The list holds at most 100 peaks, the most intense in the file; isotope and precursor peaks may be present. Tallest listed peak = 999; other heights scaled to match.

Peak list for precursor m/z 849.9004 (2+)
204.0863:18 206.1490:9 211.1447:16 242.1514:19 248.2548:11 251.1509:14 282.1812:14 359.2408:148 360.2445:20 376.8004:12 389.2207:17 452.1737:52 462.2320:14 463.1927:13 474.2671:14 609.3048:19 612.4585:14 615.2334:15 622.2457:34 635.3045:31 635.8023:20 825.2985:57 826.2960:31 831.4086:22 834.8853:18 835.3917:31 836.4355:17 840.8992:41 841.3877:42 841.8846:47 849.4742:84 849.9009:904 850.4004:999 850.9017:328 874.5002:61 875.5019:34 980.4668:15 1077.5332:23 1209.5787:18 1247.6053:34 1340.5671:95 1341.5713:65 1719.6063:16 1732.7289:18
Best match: SVQDNGSDLTSVDALR, carrying a sodium ion in place of a proton (+21.982 Da) at an undetermined site
Assignment confidence: 0.40
Observed mass: 1697.786 Da
Assigned peaks: y3 = 359.2408 | y4 = 474.2671 | y8 = 874.5002 | b4 = 452.1737 | b8 = 825.2985 | b13 = 1340.5671 | precursor-H2O 2+ = 840.8992 | precursor-NH3 2+ = 841.3877 | precursor 2+ = 849.9009 | y3 isotope = 360.2445 | b8 isotope = 826.2960 | precursor-NH3 2+ isotope = 841.8846 | precursor 2+ isotope = 850.4004 | precursor 2+ 2nd isotope = 850.9017 | y8 isotope = 875.5019 | b13 isotope = 1341.5713

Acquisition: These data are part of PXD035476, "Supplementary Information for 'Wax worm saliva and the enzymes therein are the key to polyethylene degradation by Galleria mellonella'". Sampled organism(s): Galleria mellonella. Experimental condition: material: saliva; time: larva; medium: beeswax. The protein sample was treated with trypsin for digestion. Mass spectrometer: Q Exactive HF.